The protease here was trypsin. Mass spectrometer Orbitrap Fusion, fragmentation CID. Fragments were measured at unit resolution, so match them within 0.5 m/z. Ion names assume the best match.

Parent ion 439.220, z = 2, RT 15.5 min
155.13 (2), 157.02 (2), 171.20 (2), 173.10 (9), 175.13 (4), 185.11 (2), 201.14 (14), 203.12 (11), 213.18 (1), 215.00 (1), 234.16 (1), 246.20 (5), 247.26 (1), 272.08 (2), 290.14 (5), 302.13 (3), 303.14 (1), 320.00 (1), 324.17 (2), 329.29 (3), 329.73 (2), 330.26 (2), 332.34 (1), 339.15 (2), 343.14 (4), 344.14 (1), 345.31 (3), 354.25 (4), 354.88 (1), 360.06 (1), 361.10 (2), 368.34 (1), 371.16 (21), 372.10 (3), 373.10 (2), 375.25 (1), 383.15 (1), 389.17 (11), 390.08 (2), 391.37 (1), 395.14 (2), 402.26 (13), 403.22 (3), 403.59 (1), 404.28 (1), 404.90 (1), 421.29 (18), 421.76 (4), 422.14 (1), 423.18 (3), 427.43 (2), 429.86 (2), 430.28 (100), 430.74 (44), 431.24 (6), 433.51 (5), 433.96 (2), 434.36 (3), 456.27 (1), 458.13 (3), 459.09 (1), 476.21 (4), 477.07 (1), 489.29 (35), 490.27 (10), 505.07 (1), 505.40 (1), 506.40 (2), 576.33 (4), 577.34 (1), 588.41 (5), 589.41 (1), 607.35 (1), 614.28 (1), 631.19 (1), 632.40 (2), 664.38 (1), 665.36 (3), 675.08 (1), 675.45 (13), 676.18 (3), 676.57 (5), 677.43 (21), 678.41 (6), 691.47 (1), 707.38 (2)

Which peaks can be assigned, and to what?
p-H2O++ = 430.28 | y(5)+ = 489.29 | b(4)-H2O+ = 371.16 | y(7)+ = 675.45 | y(4)+ = 402.26 | b(2)+ = 203.12 | b(4)+ = 389.17 | y(5)+ 13C = 490.27 | b(3)+ = 290.14 | y(2)+ = 246.20 | y(6)+ = 588.41 | b(5)+ = 476.21 | b(5)-H2O+ = 458.13 | b(4)-H2O+ 13C = 372.10 | y(4)+ 13C = 403.22 | y(3)+ = 345.31 | b(7)+ = 632.40 | b(2)-H2O+ = 185.11 | b(3)-H2O+ = 272.08 | b(4)+ 13C = 390.08 | b(5)+ 13C = 477.07 | y(6)+ 13C = 589.41 | b(5)-H2O+ 13C = 459.09

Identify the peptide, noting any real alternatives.
- SDSVSGVAR (99%)

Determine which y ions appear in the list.
y2, y3, y4, y5, y6 and y7.

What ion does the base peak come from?
m/z 430.28 is identified as p-H2O++, representing the whole peptide after loss of water.

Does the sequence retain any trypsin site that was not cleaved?
There are none.

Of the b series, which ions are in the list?
b2, b3, b4, b5 and b7.